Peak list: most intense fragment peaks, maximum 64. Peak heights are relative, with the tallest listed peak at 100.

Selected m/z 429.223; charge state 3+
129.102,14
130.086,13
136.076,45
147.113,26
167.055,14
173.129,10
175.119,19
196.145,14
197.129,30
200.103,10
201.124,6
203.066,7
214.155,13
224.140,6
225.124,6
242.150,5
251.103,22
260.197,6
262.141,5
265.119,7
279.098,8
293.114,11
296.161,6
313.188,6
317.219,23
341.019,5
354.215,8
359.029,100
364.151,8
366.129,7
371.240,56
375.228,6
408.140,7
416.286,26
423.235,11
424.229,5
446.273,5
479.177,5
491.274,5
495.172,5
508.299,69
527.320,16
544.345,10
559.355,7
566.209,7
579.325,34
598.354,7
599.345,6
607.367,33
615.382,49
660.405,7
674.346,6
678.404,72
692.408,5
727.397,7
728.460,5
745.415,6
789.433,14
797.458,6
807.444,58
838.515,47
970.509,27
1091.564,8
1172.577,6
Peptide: ISDYEAVHPVR
Match confidence: very high, 99%
Not ruled out: -
Modified residues: none | Molecular formula: C57H88N16O18 | Backbone bonds with an ion: 9 of 10 | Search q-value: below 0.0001 | Protein match: Malonyl-CoA decarboxylase C-terminal domain-containing protein (g.17887, A0A1B6GPL9)
Ion assignments: 136.076 is Imm-Y, 173.129 is a2, 175.119 is y1, 201.124 is b2, 354.215 is y3-NH3, 364.151 is int. YEA, 366.129 is int. SDY, 371.240 is y3, 408.140 is int. DYE, 479.177 is int. DYEA, 491.274 is y4-NH3, 495.172 is int. SDYE, 508.299 is y4, 607.367 is y5, 678.404 is y6, 789.433 is y7-H2O, 807.444 is y7, 970.509 is y8, 1172.577 is y10
Likely co-fragmented peptide: QLAQVGIK (2+, m/z 428.77): 147.113 is y1, 242.150 is b2, 260.197 is y2, 313.188 is b3, 317.219 is y3, 416.286 is y4, 544.345 is y5, 615.382 is y6

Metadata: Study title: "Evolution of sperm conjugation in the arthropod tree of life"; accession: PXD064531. The protease here was trypsin. Instrument | Orbitrap Fusion Lumos.